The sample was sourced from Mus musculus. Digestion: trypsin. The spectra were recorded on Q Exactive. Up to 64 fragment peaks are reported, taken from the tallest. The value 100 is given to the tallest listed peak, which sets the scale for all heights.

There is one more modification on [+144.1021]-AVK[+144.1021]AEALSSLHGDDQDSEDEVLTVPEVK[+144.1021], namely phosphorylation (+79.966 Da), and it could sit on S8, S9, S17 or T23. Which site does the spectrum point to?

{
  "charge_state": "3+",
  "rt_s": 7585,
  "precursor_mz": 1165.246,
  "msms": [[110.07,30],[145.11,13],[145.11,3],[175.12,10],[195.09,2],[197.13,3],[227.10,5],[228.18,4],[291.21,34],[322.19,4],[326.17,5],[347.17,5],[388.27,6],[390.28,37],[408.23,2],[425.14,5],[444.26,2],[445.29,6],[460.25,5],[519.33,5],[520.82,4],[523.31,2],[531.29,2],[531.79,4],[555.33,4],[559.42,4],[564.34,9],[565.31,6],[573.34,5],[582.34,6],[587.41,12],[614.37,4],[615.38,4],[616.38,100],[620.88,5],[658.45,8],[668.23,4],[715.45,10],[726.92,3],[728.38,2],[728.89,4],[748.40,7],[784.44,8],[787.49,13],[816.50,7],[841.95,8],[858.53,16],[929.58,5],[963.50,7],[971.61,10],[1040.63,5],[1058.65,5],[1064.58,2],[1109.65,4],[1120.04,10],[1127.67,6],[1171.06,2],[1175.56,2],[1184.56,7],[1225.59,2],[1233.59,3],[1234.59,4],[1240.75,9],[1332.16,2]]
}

The modified residue is S17: [+144.1021]-AVK[+144.1021]AEALSSLHGDDQDS[+79.9663]EDEVLTVPEVK[+144.1021]. The assignment to S17 agrees with y6 at 816.50 and y7 at 929.58, while the assignment to T23 does not. The observation of b13++ at 784.44, b14++ at 841.95 and b16++ at 963.50 is consistent with S17 and inconsistent with S9. S17 accounts for b13++ at 784.44, b14++ at 841.95 and b16++ at 963.50, which S8 cannot do.

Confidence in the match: 99%
Ions assigned: 291.21 -> y1, 390.28 -> y2, 519.33 -> y3, 616.38 -> y4, 715.45 -> y5, 816.50 -> y6, 929.58 -> y7, 587.41 -> b3, 658.45 -> b4, 787.49 -> b5, 858.53 -> b6, 971.61 -> b7, 1058.65 -> b8, 573.34 -> b9++, 726.92 -> b12++, 784.44 -> b13++, 841.95 -> b14++, 963.50 -> b16++, 1040.63 -> b8-H2O, 520.82 -> b8-H2O++, 1127.67 -> b9-H2O, 564.34 -> b9-H2O++, 1240.75 -> b10-H2O, 620.88 -> b10-H2O++, 1120.04 -> b19-H3PO4++, 1184.56 -> b20-H3PO4++, 559.42 -> a3, 195.09 -> internal HG, 197.13 -> internal VP, 227.10 -> internal PE, 326.17 -> internal VPE, 425.14 -> internal HGDD, 110.07 -> imm H, 145.11 -> intact tag